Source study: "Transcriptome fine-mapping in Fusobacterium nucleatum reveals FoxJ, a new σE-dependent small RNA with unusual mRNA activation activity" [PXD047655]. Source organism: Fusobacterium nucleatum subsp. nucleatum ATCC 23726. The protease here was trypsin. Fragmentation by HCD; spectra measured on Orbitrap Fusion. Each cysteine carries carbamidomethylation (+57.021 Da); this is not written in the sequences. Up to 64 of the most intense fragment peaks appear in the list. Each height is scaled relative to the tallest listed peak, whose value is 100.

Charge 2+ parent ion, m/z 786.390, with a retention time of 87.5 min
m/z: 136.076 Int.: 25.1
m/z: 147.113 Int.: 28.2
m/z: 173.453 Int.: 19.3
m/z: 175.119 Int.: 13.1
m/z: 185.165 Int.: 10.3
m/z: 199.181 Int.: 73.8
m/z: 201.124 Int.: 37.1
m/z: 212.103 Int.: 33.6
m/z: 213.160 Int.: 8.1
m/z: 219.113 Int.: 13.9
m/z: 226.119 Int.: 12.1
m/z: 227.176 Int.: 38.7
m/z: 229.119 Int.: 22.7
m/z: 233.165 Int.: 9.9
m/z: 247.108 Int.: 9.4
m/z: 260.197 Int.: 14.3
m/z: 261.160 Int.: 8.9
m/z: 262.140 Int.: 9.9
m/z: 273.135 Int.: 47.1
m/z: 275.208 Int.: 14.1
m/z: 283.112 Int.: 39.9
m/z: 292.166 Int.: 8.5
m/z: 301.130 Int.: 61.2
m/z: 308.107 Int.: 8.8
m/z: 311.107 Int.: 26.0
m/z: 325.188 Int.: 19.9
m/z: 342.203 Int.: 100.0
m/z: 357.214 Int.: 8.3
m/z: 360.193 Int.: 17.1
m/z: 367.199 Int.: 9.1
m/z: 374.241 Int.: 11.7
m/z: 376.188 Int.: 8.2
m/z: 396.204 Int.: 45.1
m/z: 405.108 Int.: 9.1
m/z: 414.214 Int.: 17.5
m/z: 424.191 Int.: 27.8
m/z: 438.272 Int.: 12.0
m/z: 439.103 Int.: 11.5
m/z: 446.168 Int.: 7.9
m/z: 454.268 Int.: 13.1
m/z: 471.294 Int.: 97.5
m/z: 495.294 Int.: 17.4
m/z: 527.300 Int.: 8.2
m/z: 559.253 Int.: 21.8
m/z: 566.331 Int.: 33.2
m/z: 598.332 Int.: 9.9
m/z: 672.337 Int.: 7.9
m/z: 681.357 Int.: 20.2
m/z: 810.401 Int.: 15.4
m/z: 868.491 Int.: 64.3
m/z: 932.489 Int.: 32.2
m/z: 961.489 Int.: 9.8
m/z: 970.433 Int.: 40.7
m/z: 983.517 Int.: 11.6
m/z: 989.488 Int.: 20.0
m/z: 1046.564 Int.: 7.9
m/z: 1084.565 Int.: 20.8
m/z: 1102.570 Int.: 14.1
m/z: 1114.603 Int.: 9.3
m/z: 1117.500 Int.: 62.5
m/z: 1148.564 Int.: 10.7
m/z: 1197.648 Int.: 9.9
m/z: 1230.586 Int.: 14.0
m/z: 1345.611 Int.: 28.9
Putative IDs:
  LLDIFCEDAGYKK, high, 99%
Matched intensity: 38% | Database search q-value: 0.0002 | Protein's organism: Fusobacterium nucleatum | Measured neutral mass: 1570.765 Da | Order taken from the database: none
Ion assignments:
  136.076 imm. Y
  147.113 y1
  199.181 a2
  227.176 b2
  275.208 y2
  342.203 b3
  376.188 internal DIF
  405.108 internal CED
  438.272 y3
  495.294 y4
  559.253 y9++
  566.331 y5
  681.357 y6
  810.401 y7
  970.433 y8
  1117.500 y9
  1230.586 y10
  1345.611 y11
Likely co-fragmented peptide: HYLLGNYGAIPNLK [z=2] - y2 260.197, b2 301.130, y3 374.241, b3 414.214, y4 471.294, b4 527.300, b9 989.488, y10 1046.564, b10 1102.570